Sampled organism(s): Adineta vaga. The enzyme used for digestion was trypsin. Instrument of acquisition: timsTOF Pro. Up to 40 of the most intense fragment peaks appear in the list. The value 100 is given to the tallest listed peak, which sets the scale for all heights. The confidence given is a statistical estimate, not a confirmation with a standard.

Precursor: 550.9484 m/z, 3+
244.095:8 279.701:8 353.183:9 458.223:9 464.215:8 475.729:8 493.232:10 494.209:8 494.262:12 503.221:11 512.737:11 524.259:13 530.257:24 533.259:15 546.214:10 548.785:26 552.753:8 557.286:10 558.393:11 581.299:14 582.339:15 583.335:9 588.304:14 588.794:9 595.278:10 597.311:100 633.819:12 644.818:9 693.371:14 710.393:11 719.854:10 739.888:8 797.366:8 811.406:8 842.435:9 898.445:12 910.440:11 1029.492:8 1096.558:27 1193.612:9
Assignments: y5 at 582.339; y6 +Q at 710.393; y8 +GM at 898.445; y10 +PT at 1096.558; y10^2+ at 548.785; y11 +P at 1193.612; y11^2+ at 597.311; b4 at 458.223; y6-NH3 at 693.371; y11-H2O^2+ at 588.304; y11-NH3^2+ at 588.794; internal NE at 244.095; internal PPTG at 353.183
Proposed peptide: ITNEPPTGMQANLHK
Posterior probability: 0.90
Bond coverage: 5 of 14
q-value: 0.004